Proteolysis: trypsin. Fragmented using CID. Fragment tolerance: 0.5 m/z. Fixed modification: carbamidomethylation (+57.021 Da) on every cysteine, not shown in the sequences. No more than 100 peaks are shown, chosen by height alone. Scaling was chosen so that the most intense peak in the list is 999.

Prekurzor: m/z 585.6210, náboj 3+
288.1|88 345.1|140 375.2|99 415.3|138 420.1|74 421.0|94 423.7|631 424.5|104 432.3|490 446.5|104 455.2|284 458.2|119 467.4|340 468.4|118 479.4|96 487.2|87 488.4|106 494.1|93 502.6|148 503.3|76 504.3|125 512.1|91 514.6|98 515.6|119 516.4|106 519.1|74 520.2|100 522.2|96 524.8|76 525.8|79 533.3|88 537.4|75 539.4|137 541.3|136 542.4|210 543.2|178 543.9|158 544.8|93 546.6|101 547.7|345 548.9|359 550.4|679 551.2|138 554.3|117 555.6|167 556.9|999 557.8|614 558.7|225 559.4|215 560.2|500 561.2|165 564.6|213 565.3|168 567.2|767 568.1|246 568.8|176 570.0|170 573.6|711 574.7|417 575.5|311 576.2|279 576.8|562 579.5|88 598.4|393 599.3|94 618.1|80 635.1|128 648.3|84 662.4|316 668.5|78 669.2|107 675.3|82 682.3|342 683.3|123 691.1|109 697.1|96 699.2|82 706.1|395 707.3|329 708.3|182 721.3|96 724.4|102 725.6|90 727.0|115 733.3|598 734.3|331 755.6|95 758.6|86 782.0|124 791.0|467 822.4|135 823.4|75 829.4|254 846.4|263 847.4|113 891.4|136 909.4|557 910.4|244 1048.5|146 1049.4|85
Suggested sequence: HAVDFYISDFQSGLR, 0.99
Formula: C80H115N21O24 | Monoisotopic mass: 1753.8424 Da | Explained intensity: 31% | Bond coverage: 9 of 14 | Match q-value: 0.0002 | Measured neutral mass: 1753.841 Da
Annotated peaks: y3 (345.1); y4 (432.3); y5 (560.2); y7 (822.4); y8 (909.4); y8 2+ (455.2); y12 2+ (724.4); b6 (733.3); b7 (846.4); b7 2+ (423.7); b8 2+ (467.4); b9 (1048.5); b9 2+ (524.8); b10 2+ (598.4); b11 2+ (662.4); b12 2+ (706.1); b14 2+ (791.0); y5 M+1 (561.2); y7 M+1 (823.4); b7 M+1 (847.4); y8 M+1 (910.4); b9 M+1 (1049.4)